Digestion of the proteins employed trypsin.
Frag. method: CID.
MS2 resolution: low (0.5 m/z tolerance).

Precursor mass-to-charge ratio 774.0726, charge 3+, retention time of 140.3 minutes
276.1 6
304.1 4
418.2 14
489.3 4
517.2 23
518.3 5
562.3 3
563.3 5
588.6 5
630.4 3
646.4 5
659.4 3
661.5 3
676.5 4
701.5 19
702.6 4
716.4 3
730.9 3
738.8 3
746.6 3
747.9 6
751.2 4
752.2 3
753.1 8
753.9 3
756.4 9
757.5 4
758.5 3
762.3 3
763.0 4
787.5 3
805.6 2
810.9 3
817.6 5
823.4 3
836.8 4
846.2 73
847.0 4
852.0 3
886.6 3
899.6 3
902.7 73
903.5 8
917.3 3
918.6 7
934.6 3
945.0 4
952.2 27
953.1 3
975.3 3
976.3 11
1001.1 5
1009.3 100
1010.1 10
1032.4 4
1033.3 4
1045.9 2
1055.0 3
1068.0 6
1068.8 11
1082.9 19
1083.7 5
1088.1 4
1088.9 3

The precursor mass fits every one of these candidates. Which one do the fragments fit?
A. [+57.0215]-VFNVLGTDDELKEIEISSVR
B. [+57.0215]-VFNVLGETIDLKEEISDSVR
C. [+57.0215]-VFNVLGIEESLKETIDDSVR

Answer: B, [+57.0215]-VFNVLGETIDLKEEISDSVR.

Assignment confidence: fairly high
Fragment ions: 563.3 y5, 676.5 y6, 934.6 y8, 753.1 y13^2, 817.6 y14^2, 846.2 y15^2, 902.7 y16^2, 952.2 y17^2, 1009.3 y18^2, 1082.9 y19^2, 304.1 b2, 418.2 b3, 517.2 b4, 630.4 b5, 276.1 a2, 518.3 b4 iso1